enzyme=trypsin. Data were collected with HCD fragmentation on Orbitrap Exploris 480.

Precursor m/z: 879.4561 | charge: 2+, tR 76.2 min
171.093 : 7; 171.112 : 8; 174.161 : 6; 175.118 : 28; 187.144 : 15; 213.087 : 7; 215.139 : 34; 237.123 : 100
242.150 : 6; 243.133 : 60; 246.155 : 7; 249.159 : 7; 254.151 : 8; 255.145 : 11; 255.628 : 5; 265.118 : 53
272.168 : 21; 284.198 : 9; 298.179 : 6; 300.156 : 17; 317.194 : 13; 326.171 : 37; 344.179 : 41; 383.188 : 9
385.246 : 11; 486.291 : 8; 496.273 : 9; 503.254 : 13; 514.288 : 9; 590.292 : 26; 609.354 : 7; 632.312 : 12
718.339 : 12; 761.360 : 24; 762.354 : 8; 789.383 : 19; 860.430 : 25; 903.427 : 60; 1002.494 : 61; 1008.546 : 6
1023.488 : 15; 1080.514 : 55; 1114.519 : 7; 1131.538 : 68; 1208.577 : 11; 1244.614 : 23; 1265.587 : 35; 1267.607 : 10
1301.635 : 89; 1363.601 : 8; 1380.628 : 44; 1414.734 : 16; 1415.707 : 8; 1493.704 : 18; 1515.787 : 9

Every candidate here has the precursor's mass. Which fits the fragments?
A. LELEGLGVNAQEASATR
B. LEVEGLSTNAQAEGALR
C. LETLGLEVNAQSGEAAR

Answer: C

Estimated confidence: 99%
Fragment ions:
171.112	int. LG
175.118	y1
215.139	a2
243.133	b2
246.155	y2
284.198	int. LGL
300.156	int. GLE
317.194	y3
326.171	b3-18
344.179	b3
385.246	int. TLGL
486.291	a5
496.273	b5-18
503.254	y5
514.288	b5
590.292	y6
609.354	b6-18
718.339	y7
789.383	y8
903.427	y9
1002.494	y10
1114.519	y11-17
1131.538	y11
1244.614	y12
1301.635	y13
1414.734	y14
1515.787	y15